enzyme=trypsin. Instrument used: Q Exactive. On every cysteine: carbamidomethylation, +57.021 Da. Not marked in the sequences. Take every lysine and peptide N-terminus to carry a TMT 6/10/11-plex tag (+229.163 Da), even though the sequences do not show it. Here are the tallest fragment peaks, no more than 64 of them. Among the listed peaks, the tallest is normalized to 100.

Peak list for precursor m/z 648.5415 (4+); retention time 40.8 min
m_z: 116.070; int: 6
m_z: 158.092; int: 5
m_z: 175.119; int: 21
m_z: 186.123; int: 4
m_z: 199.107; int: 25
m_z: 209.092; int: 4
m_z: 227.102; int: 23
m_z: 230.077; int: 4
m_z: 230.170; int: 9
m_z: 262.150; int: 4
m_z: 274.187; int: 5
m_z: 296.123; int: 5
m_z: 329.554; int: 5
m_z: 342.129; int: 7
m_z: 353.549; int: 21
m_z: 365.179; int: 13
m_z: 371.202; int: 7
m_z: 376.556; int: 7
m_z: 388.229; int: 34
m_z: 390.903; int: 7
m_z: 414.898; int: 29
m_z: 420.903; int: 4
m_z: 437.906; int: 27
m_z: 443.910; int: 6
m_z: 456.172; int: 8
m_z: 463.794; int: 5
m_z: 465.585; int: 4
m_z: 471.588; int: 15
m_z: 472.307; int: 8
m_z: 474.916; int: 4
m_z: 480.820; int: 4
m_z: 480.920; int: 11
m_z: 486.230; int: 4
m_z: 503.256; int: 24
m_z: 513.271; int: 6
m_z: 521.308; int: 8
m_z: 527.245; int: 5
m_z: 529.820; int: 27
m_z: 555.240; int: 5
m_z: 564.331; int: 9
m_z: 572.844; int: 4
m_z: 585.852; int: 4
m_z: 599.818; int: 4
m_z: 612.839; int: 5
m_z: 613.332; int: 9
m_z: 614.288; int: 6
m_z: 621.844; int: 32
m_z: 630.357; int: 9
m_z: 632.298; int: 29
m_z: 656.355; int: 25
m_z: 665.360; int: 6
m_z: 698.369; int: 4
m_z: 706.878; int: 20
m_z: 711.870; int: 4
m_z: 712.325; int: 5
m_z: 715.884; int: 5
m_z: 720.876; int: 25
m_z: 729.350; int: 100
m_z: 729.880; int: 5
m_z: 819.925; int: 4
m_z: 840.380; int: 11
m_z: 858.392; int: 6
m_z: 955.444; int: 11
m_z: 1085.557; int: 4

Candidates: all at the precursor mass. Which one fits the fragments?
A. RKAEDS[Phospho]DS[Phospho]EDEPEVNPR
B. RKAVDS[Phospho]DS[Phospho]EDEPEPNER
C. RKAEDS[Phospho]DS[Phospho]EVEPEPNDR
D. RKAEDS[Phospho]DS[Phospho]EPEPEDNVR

The answer is D, RKAEDS[Phospho]DS[Phospho]EPEPEDNVR. Matched b and y fragment ions: 6 for A, 1 for B, 6 for C and 12 for D.

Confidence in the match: secure, 99%
Matched peaks:
175.119: y1 +R
274.187: y2 +V
388.229: y3 +N
503.256: y4 +D
632.298: y5 +E
729.350: y6 +P
365.179: y6²⁺
858.392: y7 +E
955.444: y8 +P
472.307: b4²⁺
529.820: b5²⁺ +D
353.549: b5³⁺
158.092: y1-NH3
371.202: y3-NH3
486.230: y4-NH3
614.288: y5-H2O
712.325: y6-NH3
840.380: y7-H2O
463.794: b4-NH3²⁺
521.308: b5-NH3²⁺
564.331: b6-H3PO4²⁺
621.844: b7-H3PO4²⁺
199.107: int(EP-CO)
209.092: int(EP-H2O)
227.102: int(EP)
230.077: int(DN)
342.129: int(PED)
456.172: int(PEDN)
555.240: int(PEDNV)
230.170: intact tag